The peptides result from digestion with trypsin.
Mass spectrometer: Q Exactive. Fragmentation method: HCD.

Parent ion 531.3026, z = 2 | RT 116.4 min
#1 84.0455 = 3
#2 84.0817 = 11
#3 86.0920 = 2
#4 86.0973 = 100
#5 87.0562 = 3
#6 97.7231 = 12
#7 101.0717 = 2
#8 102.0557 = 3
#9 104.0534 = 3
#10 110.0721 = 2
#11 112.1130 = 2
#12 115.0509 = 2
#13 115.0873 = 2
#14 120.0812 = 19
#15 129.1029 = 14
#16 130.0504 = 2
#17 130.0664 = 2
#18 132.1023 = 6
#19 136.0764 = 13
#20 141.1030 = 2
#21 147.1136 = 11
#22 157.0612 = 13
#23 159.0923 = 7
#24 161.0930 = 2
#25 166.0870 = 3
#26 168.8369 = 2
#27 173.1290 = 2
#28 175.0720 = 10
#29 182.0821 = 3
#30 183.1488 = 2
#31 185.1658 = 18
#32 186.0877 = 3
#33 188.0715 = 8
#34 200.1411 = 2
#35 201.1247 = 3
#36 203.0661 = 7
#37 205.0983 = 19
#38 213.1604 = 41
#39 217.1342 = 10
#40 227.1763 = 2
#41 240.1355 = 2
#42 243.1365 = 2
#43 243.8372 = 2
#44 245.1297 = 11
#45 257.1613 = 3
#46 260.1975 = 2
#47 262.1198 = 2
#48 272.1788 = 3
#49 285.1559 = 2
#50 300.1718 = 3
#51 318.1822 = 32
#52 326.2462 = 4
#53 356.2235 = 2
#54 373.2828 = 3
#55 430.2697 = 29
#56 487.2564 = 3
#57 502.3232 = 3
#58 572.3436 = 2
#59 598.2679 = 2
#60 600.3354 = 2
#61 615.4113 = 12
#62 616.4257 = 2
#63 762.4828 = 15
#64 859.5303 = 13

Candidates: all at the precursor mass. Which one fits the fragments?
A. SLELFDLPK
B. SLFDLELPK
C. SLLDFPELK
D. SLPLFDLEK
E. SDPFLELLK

E, SDPFLELLK. Tally of matched b and y ions: 2 for A, 2 for B, 3 for C, 2 for D and 9 for E.

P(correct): 99%
Explained peaks: 84.0455 -> imm. E-H2O; 84.0817 -> imm. K-NH3; 86.0973 -> imm. L/I; 102.0557 -> imm. E; 120.0812 -> imm. F; 129.1029 -> y1-H2O; 147.1136 -> y1; 175.0720 -> a2; 203.0661 -> b2; 217.1342 -> internal PF-CO; 227.1763 -> internal LL; 243.1365 -> internal LE; 245.1297 -> internal PF; 260.1975 -> y2; 373.2828 -> y3; 430.2697 -> y7++; 487.2564 -> internal PFLE; 502.3232 -> y4; 615.4113 -> y5; 762.4828 -> y6; 859.5303 -> y7